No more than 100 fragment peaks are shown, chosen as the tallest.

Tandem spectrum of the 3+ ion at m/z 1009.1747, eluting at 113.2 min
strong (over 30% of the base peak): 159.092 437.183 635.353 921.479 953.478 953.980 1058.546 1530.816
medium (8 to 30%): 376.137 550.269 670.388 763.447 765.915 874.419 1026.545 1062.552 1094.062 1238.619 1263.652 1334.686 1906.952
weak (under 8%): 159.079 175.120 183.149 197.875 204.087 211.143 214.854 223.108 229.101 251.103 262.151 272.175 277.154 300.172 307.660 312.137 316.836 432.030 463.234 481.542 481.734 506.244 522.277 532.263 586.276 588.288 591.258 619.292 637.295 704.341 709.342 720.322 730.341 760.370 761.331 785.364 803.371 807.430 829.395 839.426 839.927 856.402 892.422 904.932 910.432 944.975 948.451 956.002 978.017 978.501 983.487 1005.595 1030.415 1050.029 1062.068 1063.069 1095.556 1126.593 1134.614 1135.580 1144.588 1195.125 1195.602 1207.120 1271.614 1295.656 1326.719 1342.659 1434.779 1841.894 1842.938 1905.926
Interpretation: SYWLSTTAPLPMM[+15.9949]PVAEEEIKPYISR
Match confidence: 0.55
Also possible: SYWLSTTAPLPM[+15.9949]MPVAEEEIKPYISR 0.45
Protein match: Collagen alpha-2(IV) chain (Col4a2, P08122); Position in protein: 1559-1584; Species: Mus musculus; Neutral mass: 3024.502 Da
Peak annotations under the best match: imm W at 159.092; y1 at 175.120; internal-PL-CO at 183.149; internal-PL at 211.143; a2 at 223.108; internal-PM at 229.101; b2 at 251.103; y2 at 262.151; internal-WL-CO at 272.175; internal-YI at 277.154; internal-WL at 300.172; internal-PMM[+15.9949] at 376.137; b3 at 437.183; internal-YWL at 463.234; a4 at 522.277; b4-H2O at 532.263; b4 at 550.269; internal-PLPMM[+15.9949] at 586.276; b5-H2O at 619.292; y5 at 635.353; b5 at 637.295; y6 at 763.447; y13++ at 765.915; b8-H2O at 892.422; b8 at 910.432; y16-CH4SO++ at 921.479; y16-NH3++ at 944.975; y16++ at 953.478; y16++ 13C at 953.980; y18-CH4SO++ at 1026.545; y18-NH3++ at 1050.029; y18++ at 1058.546; y19-CH4SO++ at 1062.068; y19-CH4SO++ 13C at 1062.552; y19-CH4SO++ 13C2 at 1063.069; y19++ at 1094.062; y9 at 1134.614; y20-H2O++ at 1135.580; y20++ at 1144.588; y21++ at 1195.125; y22++ at 1238.619; y10 at 1263.652; y11 at 1334.686; y13 at 1530.816; y16 at 1905.926; y16 13C at 1906.952

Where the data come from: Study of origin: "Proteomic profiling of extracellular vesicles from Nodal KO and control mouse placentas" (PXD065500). Sample origin: Mus musculus. EVs from digested placenta isolated by size exclusion chromatography; proteins stacked in SDS-PAGE gel band, reduced, alkylated, trypsin digested; nanoLC EASY-Spray C18, 3 h gradient, Orbitrap Fusion, HCD. Sample conditions: material: placental extracellular vesicles; time: embryonic day 10.5; extract: size exclusion chromatography EVs, gel band. Digested with trypsin. Note that the instrument was Orbitrap Fusion.